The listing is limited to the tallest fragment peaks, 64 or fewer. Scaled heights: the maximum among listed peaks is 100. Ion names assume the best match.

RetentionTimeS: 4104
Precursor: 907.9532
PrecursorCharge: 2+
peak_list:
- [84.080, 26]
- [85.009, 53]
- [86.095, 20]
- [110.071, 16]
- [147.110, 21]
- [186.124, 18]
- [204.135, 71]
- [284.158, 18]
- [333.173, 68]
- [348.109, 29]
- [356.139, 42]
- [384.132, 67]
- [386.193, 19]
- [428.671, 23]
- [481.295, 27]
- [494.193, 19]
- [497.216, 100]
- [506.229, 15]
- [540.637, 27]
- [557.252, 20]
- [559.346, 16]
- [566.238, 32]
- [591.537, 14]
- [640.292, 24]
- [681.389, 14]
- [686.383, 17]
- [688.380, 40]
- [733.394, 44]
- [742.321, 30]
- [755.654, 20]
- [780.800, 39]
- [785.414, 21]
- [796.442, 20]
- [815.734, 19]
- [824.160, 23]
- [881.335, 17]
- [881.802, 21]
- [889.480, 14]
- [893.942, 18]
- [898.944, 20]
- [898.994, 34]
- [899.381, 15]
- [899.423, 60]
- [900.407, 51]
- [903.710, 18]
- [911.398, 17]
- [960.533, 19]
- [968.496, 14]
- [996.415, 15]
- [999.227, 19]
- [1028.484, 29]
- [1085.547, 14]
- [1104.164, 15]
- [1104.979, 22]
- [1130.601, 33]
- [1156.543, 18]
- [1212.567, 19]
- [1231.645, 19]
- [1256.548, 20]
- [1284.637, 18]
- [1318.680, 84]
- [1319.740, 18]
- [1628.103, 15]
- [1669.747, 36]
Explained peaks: 204.135 -> y2, 333.173 -> y3, 559.346 -> y5, 688.380 -> y6, 1130.601 -> y12, 1231.645 -> y13, 1318.680 -> y14, 384.132 -> b3, 497.216 -> b4, 742.321 -> b7, 1256.548 -> b13, 186.124 -> y2-H2O, 566.238 -> b5-H2O, 996.415 -> b11-H2O, 356.139 -> a3, 898.944 -> parent-H2O++, 899.423 -> parent-NH3++, 84.080 -> immonium K-NH3, 86.095 -> immonium L/I, 110.071 -> immonium H
Rank 1: [Formyl]-MSHISTGGGASLELLEGK
Posterior probability: 45%
Not ruled out: MS[Formyl]HISTGGGASLELLEGK (30%)
The doubt is over which residue is modified.

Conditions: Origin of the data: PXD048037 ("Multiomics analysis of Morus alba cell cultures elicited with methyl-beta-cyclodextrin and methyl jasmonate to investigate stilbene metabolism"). The material is from Morus alba. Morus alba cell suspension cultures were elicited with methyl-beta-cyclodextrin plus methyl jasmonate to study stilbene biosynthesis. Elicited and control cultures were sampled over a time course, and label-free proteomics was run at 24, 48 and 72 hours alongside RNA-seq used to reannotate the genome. Experimental condition: material: suspension culture cells; extract: total protein, phenol extraction, tryptic digest; time: 72 h. Enzyme used for proteolysis: trypsin. The measurements used 6550 iFunnel Q-TOF LC/MS as the mass spectrometer and CID for fragmentation.